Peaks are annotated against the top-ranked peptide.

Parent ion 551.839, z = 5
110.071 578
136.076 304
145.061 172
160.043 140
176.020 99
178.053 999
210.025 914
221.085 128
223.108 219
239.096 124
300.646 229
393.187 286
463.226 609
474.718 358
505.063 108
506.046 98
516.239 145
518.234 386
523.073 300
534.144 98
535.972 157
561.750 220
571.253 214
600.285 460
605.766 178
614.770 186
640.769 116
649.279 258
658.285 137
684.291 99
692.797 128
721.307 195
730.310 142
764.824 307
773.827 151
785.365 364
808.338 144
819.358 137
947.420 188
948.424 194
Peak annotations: 463.226 -> y5, 600.285 -> y6, 300.646 -> y6²⁺, 785.365 -> y8, 393.187 -> y8²⁺, 948.424 -> y9, 474.718 -> y9²⁺, 518.234 -> y10²⁺, 561.750 -> y11²⁺, 145.061 -> b2, 819.358 -> b8, 947.420 -> b9, 571.253 -> b11²⁺, 614.770 -> b12²⁺, 658.285 -> b13²⁺, 730.310 -> b15²⁺, 773.827 -> b16²⁺, 605.766 -> b12-H2O²⁺, 649.279 -> b13-H2O²⁺, 692.797 -> b14-H2O²⁺, 721.307 -> b15-H2O²⁺, 764.824 -> b16-H2O²⁺, 808.338 -> b17-H2O²⁺, 110.071 -> Imm-H, 136.076 -> Imm-Y
Candidates:
  SGQSSRSEQHGSSSGSSSSYGQHGSGSR (0.99)
Modified residues: none
Chemical formula: C104H163N41O48
Intensity explained: 64%
Bond coverage: 14 of 27
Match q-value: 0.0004
Protein match: Hornerin (HRNR, Q86YZ3)
Species: Homo sapiens
Precursor neutral mass: 2754.159 Da

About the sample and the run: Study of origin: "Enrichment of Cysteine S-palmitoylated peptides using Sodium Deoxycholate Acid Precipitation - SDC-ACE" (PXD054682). The study's record names Acyrthosiphon pisum and Mus musculus. Digestion enzyme: trypsin. Fragmentation was carried out by HCD.